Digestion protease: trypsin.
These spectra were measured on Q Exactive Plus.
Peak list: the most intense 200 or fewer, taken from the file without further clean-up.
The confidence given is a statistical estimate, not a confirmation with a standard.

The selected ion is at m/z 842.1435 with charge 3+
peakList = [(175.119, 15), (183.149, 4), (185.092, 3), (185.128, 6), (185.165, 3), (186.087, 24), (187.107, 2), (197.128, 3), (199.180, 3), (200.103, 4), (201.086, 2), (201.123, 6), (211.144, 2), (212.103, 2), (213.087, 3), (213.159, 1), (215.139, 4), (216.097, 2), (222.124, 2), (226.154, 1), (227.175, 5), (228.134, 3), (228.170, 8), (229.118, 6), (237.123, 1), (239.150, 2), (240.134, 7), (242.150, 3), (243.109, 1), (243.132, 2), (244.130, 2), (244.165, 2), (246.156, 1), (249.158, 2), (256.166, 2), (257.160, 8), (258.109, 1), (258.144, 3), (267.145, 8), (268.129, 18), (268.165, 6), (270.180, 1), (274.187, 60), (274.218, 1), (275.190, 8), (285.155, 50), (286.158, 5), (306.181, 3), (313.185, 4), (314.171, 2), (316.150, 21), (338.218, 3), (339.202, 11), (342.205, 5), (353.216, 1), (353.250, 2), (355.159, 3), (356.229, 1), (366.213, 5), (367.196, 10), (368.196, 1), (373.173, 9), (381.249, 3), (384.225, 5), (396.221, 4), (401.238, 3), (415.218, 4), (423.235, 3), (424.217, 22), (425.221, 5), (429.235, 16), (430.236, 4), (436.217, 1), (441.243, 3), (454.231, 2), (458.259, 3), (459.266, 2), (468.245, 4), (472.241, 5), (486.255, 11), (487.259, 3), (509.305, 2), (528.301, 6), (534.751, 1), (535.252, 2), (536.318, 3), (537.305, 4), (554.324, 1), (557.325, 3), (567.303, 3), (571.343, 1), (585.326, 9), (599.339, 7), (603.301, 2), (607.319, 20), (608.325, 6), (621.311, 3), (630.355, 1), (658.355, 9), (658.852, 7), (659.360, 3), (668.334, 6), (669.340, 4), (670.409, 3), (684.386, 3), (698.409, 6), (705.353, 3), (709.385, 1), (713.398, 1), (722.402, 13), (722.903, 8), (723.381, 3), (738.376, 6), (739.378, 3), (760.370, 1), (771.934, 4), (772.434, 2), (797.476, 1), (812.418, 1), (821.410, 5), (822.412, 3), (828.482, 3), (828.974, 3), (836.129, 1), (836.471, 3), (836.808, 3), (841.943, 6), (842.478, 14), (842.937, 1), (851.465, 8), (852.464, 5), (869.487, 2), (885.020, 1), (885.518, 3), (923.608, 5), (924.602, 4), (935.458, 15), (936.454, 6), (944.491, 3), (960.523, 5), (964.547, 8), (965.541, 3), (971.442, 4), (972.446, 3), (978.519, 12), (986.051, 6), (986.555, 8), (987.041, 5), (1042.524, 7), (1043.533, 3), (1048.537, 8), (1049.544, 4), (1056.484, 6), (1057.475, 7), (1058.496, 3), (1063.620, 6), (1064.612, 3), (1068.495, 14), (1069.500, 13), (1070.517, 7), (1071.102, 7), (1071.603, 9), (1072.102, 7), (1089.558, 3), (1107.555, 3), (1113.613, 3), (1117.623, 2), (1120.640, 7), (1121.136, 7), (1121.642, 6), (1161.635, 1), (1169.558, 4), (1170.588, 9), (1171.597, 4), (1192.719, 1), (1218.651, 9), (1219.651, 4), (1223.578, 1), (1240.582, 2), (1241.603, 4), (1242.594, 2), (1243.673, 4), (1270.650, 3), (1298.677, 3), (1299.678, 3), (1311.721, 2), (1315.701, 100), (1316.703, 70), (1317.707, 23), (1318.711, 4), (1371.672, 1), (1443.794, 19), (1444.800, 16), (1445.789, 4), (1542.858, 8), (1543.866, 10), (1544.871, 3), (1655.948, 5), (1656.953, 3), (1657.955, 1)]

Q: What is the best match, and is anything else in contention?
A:
1) QGVVGISDIIVKPGLINVDFADVR (prob. 0.99)

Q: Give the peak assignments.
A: 175.119 is y1 | 185.165 is IV-CO internal | 186.087 is b2 | 199.180 is II-CO internal | 201.123 is IS internal | 213.159 is IV internal | 226.154 is KP internal | 227.175 is II internal | 228.134 is IN internal | 228.170 is VK internal | 229.118 is DI internal | 240.134 is GIS-H2O internal | 256.166 is GVV internal | 257.160 is a3 | 258.144 is GIS internal | 267.145 is b3-H2O | 268.129 is b3-NH3 | 268.165 is PGL internal | 270.180 is VGI internal | 274.187 is y2 | 275.190 is y2 iso1 | 285.155 is b3 | 286.158 is b3 iso1 | 313.185 is GVVG internal | 316.150 is ISD internal | 342.205 is DII internal | 356.229 is a4 | 366.213 is b4-H2O | 367.196 is b4-NH3 | 368.196 is b4-NH3 iso1 | 373.173 is GISD internal | 381.249 is PGLI internal | 384.225 is b4 | 423.235 is b5-H2O | 424.217 is b5-NH3 | 425.221 is b5-NH3 iso1 | 429.235 is ISDI internal | 430.236 is ISDI internal iso1 | 441.243 is b5 | 536.318 is b6-H2O | 537.305 is b6-NH3 | 554.324 is b6 | 607.319 is y5 | 608.325 is y5 iso1 | 658.355 is y12^2 | 658.852 is y12^2 iso1 | 659.360 is y12^2 iso2 | 713.398 is y13-H2O^2 | 722.402 is y13^2 | 722.903 is y13^2 iso1 | 738.376 is b8-H2O | 739.378 is b8-H2O iso1 | 771.934 is y14^2 | 772.434 is y14^2 iso1 | 821.410 is y7 | 822.412 is y7 iso1 | 828.482 is y15^2 | 836.471 is precursor-NH3^3 | 836.808 is precursor-NH3^3 iso1 | 851.465 is b9-H2O | 852.464 is b9-H2O iso1 | 885.020 is y16^2 | 935.458 is y8 | 936.454 is y8 iso1 | 964.547 is b10-H2O | 986.051 is y18^2 | 986.555 is y18^2 iso1 | 1048.537 is y9 | 1049.544 is y9 iso1 | 1063.620 is b11-H2O | 1071.102 is y20^2 | 1071.603 is y20^2 iso1 | 1072.102 is y20^2 iso2 | 1120.640 is y21^2 | 1121.136 is y21^2 iso1 | 1121.642 is y21^2 iso2 | 1161.635 is y10 | 1218.651 is y11 | 1219.651 is y11 iso1 | 1298.677 is y12-NH3 | 1299.678 is y12-NH3 iso1 | 1315.701 is y12 | 1316.703 is y12 iso1 | 1317.707 is y12 iso2 | 1318.711 is y12 iso3 | 1443.794 is y13 | 1444.800 is y13 iso1 | 1542.858 is y14 | 1543.866 is y14 iso1 | 1544.871 is y14 iso2 | 1655.948 is y15 | 1656.953 is y15 iso1 | 1657.955 is y15 iso2

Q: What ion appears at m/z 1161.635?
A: m/z 1161.635: y10, the last 10 residues (LINVDFADVR), charge 1+.